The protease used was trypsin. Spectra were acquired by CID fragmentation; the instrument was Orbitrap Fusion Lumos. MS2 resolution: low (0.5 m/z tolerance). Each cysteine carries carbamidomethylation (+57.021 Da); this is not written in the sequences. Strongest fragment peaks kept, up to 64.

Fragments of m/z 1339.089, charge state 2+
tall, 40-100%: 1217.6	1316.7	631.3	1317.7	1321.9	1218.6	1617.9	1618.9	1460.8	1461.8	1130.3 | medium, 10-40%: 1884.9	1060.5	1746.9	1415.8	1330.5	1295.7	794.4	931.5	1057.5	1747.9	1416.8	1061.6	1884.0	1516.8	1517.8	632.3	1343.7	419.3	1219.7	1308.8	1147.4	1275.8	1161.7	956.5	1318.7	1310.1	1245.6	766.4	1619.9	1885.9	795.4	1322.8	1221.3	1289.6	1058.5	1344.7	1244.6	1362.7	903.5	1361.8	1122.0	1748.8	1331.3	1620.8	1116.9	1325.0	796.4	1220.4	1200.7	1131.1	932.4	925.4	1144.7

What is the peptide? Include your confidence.
[-17.0265]-QGIHPDYHETTVVCTCGNTFTTR
Confidence: 0.99

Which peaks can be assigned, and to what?
1217.6: y10+; 1316.7: y11+; 631.3: b6+; 1317.7: y11+ isotope; 1218.6: y10+ isotope; 1617.9: y14+; 1618.9: y14+ isotope; 1460.8: b13+; 1461.8: b13+ isotope; 1130.3: y19++; 1060.5: b9+; 1746.9: y15+; 1415.8: y12+; 1330.5: precursor-H2O++; 794.4: b7+; 931.5: b8+; 1057.5: y9+; 1747.9: y15+ isotope; 1416.8: y12+ isotope; 1061.6: b9+ isotope; 1884.0: y16+; 1516.8: y13+; 1517.8: y13+ isotope; 632.3: b6+ isotope; 1343.7: b12-H2O+; 419.3: b4+; 1161.7: b10+; 956.5: y8+; 1245.6: b11-NH3+; 766.4: a7+; 795.4: b7+ isotope; 1058.5: y9+ isotope; 1244.6: b11-H2O+; 1362.7: b12+ isotope; 903.5: a8+; 1361.8: b12+; 1200.7: y10-NH3+; 932.4: b8+ isotope; 1144.7: b10-NH3+

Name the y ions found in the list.
y8, y9, y10, y11, y12, y13, y14, y15, y16 and y19.